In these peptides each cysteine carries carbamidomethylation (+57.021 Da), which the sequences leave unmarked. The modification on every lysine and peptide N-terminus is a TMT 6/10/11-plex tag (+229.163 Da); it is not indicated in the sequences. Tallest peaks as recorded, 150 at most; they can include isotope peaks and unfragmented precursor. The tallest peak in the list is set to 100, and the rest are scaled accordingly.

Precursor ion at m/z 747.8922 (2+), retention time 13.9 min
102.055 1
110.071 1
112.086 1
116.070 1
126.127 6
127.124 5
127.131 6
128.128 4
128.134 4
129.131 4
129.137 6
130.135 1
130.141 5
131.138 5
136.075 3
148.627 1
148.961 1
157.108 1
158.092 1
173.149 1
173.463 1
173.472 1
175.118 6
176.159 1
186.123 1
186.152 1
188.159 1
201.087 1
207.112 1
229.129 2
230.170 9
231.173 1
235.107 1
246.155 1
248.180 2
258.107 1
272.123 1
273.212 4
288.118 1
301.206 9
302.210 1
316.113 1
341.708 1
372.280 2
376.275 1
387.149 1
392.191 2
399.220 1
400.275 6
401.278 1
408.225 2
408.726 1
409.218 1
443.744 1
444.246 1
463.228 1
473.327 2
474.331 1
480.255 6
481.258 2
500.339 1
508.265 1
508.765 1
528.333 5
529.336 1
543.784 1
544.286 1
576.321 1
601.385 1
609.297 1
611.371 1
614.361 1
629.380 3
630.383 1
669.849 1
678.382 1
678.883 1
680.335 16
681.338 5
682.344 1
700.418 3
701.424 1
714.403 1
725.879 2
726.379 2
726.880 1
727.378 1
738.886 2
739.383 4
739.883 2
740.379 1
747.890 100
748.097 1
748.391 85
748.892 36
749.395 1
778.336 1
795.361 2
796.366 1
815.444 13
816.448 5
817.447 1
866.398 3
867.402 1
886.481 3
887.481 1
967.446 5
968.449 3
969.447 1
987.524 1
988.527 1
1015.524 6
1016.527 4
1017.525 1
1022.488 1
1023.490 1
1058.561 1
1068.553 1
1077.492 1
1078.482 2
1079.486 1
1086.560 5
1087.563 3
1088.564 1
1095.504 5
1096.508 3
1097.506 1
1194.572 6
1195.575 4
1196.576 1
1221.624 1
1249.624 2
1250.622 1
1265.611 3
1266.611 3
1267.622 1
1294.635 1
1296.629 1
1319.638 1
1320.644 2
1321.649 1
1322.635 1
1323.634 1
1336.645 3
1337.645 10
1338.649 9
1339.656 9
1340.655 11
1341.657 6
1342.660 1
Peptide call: AVQTADAEAYAR
Reliability: near certain
Formula: C61[13C]4H104N17[15N]O22; Monoisotopic mass: 1493.7677 Da; Explained intensity: 84%; From protein: GTP-binding protein ypt5 (CTHT_0073810, G0SHY4); Residues whose order the peaks leave open: none
Peak labels: imm(E) at 102.055; imm(R-NH3) at 112.086; reporter ion at 126.127; reporter ion at 127.124; reporter ion at 127.131; reporter ion at 128.128; reporter ion at 128.134; reporter ion at 129.131; reporter ion at 129.137; reporter ion at 130.135; reporter ion at 130.141; reporter ion at 131.138; imm(Y) at 136.075; y1-H2O at 157.108; y1-NH3 at 158.092; y1 at 175.118; int AE at 201.087; int AY-CO at 207.112; y2-NH3 at 229.129; cleaved tag at 230.170; cleaved tag M+1 at 231.173; int AY at 235.107; y2 at 246.155; int ADA at 258.107; int AEA at 272.123; a1 at 273.212; int TAD at 288.118; b1 at 301.206; b1 M+1 at 302.210; int DAE at 316.113; a2 at 372.280; int ADAE at 387.149; y3-NH3 at 392.191; b2 at 400.275; b2 M+1 at 401.278; y3 at 409.218; y4-NH3 at 463.228; y4 at 480.255; y4 M+1 at 481.258; a3 at 500.339; b3 at 528.333; b3 M+1 at 529.336; a4 at 601.385; y5 at 609.297; b4-H2O at 611.371; b4 at 629.380; b4 M+1 at 630.383; y6 at 680.335; y6 M+1 at 681.338; y6 M+2 at 682.344; b5 at 700.418; b5 M+1 at 701.424; precursor-H2O(2+) at 738.886; precursor-NH3(2+) at 739.383; precursor-NH3(2+) M+1 at 739.883; precursor-NH3(2+) M+2 at 740.379; precursor(2+) at 747.890; precursor(2+) M+1 at 748.391; precursor(2+) M+2 at 748.892; precursor(2+) M+3 at 749.395; y7-NH3 at 778.336; y7 at 795.361; y7 M+1 at 796.366; b6 at 815.444; b6 M+1 at 816.448; b6 M+2 at 817.447; y8 at 866.398; y8 M+1 at 867.402; b7 at 886.481; b7 M+1 at 887.481; y9 at 967.446; y9 M+1 at 968.449; y9 M+2 at 969.447; a8 at 987.524; a8 M+1 at 988.527; b8 at 1015.524; b8 M+1 at 1016.527; b8 M+2 at 1017.525; a9 at 1058.561; b9-H2O at 1068.553; y10-H2O at 1077.492; y10-NH3 at 1078.482; y10-NH3 M+1 at 1079.486; b9 at 1086.560; b9 M+1 at 1087.563; b9 M+2 at 1088.564; y10 at 1095.504; y10 M+1 at 1096.508; y10 M+2 at 1097.506; y11 at 1194.572; y11 M+1 at 1195.575; y11 M+2 at 1196.576; a10 at 1221.624; b10 at 1249.624; b10 M+1 at 1250.622

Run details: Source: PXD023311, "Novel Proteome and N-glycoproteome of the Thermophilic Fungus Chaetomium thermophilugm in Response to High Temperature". Sample species: Thermochaetoides thermophila. Sample details: strain: CGMCC 3.17990; material: mycelium; medium: CCM medium; time: 3 days growth; temperature: 30, 50 and 55 °C mixed in one TMT set; fraction: 6. The proteins had been digested by trypsin. For these measurements the instrument was Q Exactive Plus and fragmentation was done by HCD.